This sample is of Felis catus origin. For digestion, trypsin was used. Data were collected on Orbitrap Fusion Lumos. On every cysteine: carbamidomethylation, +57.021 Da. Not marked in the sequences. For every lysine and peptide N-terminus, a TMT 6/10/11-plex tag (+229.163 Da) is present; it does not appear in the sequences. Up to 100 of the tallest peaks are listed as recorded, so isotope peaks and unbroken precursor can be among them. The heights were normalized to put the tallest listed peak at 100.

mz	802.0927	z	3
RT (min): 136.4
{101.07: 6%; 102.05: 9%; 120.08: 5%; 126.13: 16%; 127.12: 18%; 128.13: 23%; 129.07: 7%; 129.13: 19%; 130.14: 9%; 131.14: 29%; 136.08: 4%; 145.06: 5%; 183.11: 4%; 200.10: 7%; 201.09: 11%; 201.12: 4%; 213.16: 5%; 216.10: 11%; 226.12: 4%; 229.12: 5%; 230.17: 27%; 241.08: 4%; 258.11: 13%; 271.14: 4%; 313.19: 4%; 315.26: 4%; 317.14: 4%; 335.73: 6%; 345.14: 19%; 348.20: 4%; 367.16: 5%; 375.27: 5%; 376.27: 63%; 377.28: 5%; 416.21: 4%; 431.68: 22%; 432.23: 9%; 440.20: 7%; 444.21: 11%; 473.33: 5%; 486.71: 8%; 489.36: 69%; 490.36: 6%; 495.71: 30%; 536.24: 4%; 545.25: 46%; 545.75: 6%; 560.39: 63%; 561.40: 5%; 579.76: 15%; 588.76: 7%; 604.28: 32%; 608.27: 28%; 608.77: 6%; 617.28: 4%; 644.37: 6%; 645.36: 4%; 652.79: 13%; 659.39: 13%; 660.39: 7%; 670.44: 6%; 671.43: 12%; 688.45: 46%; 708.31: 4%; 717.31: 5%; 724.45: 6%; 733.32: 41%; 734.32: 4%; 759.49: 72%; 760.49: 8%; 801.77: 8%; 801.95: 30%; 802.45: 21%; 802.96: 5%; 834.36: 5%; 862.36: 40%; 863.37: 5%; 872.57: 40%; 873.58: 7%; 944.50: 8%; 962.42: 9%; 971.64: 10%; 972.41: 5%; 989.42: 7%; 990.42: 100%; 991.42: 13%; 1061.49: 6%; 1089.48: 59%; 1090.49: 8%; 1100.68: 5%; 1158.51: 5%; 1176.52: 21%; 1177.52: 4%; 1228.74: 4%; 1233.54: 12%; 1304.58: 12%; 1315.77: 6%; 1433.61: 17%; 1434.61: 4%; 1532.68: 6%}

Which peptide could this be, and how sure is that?
SDGDEEQVSGAEVIAQALK (prob. 99%)

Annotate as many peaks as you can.
101.07 -> immonium Q, 102.05 -> immonium E, 126.13 -> tag reporter, 127.12 -> tag reporter, 128.13 -> tag reporter, 129.07 -> internal-GA, 129.13 -> tag reporter, 130.14 -> tag reporter, 131.14 -> tag reporter, 145.06 -> internal-SG, 200.10 -> internal-AQ, 201.09 -> internal-AE, 201.12 -> internal-EV-CO, 213.16 -> internal-VI, 216.10 -> internal-SGA, 229.12 -> internal-EV, 230.17 -> tag ion, 258.11 -> internal-EQ, 271.14 -> internal-AQA, 313.19 -> internal-IAQ, 345.14 -> internal-SGAE, 376.27 -> y1, 377.28 -> y1+i, 432.23 -> b2, 444.21 -> internal-EQVS, 489.36 -> y2, 490.36 -> y2+i, 560.39 -> y3, 561.40 -> y3+i, 604.28 -> b4, 670.44 -> y4-H2O, 671.43 -> y4-NH3, 688.45 -> y4, 733.32 -> b5, 734.32 -> b5+i, 759.49 -> y5, 760.49 -> y5+i, 834.36 -> a6, 862.36 -> b6, 863.37 -> b6+i, 872.57 -> y6, 873.58 -> y6+i, 962.42 -> a7, 971.64 -> y7, 972.41 -> b7-H2O, 990.42 -> b7, 991.42 -> b7+i, 1061.49 -> a8, 1089.48 -> b8, 1090.49 -> b8+i, 1100.68 -> y8, 1158.51 -> b9-H2O, 1176.52 -> b9, 1177.52 -> b9+i, 1228.74 -> y10, 1233.54 -> b10, 1304.58 -> b11, 1315.77 -> y11, 1433.61 -> b12, 1434.61 -> b12+i, 1532.68 -> b13

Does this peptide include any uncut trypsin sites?
Zero missed sites.

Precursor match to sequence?
Against the calculated m/z of 802.0918, the error is +1.2 ppm.

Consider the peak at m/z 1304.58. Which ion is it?
The peak at m/z 1304.58 belongs to b11, i.e. the first 11 residues (SDGDEEQVSGA), charge 1+.

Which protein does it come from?
2-hydroxyacyl-CoA lyase (HACL1, A0ABI7ZXF7), residues 10 to 28.